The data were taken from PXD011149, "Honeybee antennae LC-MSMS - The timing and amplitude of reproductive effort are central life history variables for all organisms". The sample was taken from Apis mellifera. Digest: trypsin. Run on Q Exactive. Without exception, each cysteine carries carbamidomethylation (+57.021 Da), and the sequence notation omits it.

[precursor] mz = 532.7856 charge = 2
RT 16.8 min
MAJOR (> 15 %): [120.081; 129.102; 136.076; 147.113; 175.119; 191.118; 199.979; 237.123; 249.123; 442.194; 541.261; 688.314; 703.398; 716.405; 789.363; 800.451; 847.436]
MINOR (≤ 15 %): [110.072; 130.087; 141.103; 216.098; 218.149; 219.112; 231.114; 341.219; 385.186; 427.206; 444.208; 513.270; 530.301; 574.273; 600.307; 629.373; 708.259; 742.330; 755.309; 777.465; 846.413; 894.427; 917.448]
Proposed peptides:
1. TYPSEQVIK (high)
Modifications: none; Chemical formula: C48H77N11O16; Calculated mass: 1063.5550 Da; Intensity explained: 45%; Protein match: Basement membrane-specific heparan sulfate proteoglycan core protein isoform X32 (LOC409722, A0A7M7MMJ1); Protein positions: 842-850; Taxon: Apis mellifera; Residues the ladder does not order: T1-Y2, S4-I8
What each peak is: 129.102 = y1-H2O, 130.087 = y1-NH3, 136.076 = imm. Y, 147.113 = y1, 237.123 = a2, 341.219 = internal-QVI, 442.194 = internal-PSEQ, 444.208 = internal-SEQV, 541.261 = internal-PSEQV, 703.398 = y6, 800.451 = y7